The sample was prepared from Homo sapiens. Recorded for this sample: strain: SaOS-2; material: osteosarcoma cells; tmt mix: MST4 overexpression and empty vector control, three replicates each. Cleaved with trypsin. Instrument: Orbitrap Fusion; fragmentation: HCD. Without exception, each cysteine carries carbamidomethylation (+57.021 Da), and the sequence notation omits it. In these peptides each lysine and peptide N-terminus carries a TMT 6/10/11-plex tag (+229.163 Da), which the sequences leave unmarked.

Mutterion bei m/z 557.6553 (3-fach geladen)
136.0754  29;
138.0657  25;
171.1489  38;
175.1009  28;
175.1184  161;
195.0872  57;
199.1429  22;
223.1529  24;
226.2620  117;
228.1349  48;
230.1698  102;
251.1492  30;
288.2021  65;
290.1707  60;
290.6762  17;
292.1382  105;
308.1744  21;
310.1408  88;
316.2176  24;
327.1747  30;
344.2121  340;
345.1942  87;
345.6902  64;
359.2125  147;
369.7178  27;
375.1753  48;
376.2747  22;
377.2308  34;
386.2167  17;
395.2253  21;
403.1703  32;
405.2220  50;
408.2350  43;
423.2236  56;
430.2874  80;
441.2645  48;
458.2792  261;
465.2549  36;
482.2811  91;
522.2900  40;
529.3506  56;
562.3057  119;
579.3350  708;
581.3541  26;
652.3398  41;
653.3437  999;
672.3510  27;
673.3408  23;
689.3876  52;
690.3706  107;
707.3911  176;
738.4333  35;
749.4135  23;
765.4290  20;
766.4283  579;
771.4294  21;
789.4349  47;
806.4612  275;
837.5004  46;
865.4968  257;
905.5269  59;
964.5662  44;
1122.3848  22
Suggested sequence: NPPDIVVQPGHIR 99%
Modifications: only the fixed ones
Mass error: -1.6 ppm
Explained intensity: 79%
Bonds covered: 10 of 12
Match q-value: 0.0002
Precursor neutral mass: 1669.944 Da
What each peak is: 171.1489 (internal VV-28); 175.1184 (y1); 195.0872 (internal GH); 199.1429 (internal VV); 223.1529 (internal HI-28); 228.1349 (internal VQ); 230.1698 (whole tag); 251.1492 (internal HI); 288.2021 (y2); 290.1707 (y5(2+)); 292.1382 (internal PGH); 310.1408 (internal PPD); 316.2176 (a1); 344.2121 (b1); 345.6902 (y6-17(2+)); 395.2253 (y7-17(2+)); 405.2220 (internal PGHI); 408.2350 (y3-17); 423.2236 (internal PPDI); 441.2645 (b2); 465.2549 (y4-17); 482.2811 (y4); 522.2900 (internal PPDIV); 562.3057 (y5-17); 579.3350 (y5); 653.3437 (b4); 690.3706 (y6-17); 707.3911 (y6); 738.4333 (a5); 766.4283 (b5); 789.4349 (y7-17); 806.4612 (y7); 837.5004 (a6); 865.4968 (b6); 905.5269 (y8); 964.5662 (b7)